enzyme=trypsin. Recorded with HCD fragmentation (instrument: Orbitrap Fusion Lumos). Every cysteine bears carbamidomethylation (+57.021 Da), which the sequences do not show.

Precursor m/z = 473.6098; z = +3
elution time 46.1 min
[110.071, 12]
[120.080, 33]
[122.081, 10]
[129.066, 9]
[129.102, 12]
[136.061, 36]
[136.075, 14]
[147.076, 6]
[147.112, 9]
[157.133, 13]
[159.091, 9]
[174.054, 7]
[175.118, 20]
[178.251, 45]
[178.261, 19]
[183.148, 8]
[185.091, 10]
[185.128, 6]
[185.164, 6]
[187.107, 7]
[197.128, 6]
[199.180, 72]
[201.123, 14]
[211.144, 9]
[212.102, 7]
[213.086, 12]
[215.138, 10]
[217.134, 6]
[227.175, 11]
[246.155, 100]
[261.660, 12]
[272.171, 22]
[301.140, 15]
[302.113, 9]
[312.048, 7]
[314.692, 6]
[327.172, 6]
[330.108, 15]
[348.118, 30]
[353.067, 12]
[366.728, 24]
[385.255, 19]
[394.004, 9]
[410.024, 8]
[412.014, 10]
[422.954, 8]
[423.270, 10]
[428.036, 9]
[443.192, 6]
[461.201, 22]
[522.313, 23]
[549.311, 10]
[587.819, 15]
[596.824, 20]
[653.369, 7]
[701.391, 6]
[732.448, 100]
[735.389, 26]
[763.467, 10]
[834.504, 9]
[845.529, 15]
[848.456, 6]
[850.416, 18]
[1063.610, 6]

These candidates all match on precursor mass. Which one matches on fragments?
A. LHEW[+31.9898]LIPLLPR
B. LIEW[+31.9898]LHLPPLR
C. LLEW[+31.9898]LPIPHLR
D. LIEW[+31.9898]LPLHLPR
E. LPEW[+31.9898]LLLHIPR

Best fit: D
Matches (b and y ions) = 4 for A, 10 for B, 11 for C, 13 for D and 7 for E.

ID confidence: strong, 90%
Fragment annotation:
110.071 → imm. H
159.091 → imm. W
175.118 → y1
199.180 → a2
227.175 → b2
261.660 → y4^2
272.171 → y2
366.728 → y6^2
385.255 → y3
423.270 → y7^2
443.192 → internal IEW[+31.9898]-H2O
461.201 → internal IEW[+31.9898]
522.313 → y4
587.819 → y9-H2O^2
596.824 → y9^2
653.369 → y10^2
732.448 → y6
845.529 → y7
1063.610 → y8